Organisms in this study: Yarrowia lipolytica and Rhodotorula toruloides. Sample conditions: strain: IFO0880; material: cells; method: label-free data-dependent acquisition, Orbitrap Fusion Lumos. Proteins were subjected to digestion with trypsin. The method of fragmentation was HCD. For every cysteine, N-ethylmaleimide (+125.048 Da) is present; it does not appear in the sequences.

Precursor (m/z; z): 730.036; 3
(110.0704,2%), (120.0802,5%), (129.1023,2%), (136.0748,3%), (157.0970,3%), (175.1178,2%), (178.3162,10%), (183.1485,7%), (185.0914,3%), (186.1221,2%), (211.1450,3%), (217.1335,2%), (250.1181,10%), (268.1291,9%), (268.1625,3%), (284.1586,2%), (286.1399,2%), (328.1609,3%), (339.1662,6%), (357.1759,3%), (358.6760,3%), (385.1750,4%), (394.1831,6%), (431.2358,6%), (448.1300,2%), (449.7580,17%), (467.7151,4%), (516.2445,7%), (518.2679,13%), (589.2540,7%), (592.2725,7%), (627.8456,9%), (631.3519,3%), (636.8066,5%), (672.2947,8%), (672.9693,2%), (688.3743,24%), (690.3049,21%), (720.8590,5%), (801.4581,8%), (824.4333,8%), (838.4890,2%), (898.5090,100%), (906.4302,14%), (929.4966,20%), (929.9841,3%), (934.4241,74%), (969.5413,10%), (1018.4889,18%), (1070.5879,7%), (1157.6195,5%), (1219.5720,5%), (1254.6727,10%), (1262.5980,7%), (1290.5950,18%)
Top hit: RESTDTPFPSTAPLGISGAAGR
Reliability: near certain, 99%
Modifications: none
Calculated mass: 2187.0920 Da
Share of listed intensity explained: 78%
Bonds covered: 14 of 21
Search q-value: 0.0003
Residues whose order the peaks leave open: R1-D5, G18-G21
Peak assignments: y1 at 175.1178 | y5 at 431.2358 | y6 at 518.2679 | y7 at 631.3519 | y8 at 688.3743 | y9 at 801.4581 | y10 at 898.5090 | y10++ at 449.7580 | y11 at 969.5413 | y12 at 1070.5879 | y13 at 1157.6195 | y14 at 1254.6727 | y14++ at 627.8456 | b5 at 589.2540 | b6 at 690.3049 | b7++ at 394.1831 | b8 at 934.4241 | b8++ at 467.7151 | b9++ at 516.2445 | b11 at 1219.5720 | b12 at 1290.5950 | b6-H2O at 672.2947 | b7-H2O++ at 385.1750 | a8 at 906.4302 | a12 at 1262.5980 | int(PS-CO) at 157.0970 | int(PL-CO) at 183.1485 | int(PS) at 185.0914 | int(PL) at 211.1450 | int(PST-H2O) at 268.1291 | int(PST) at 286.1399 | int(PSTA) at 357.1759 | immonium F at 120.0802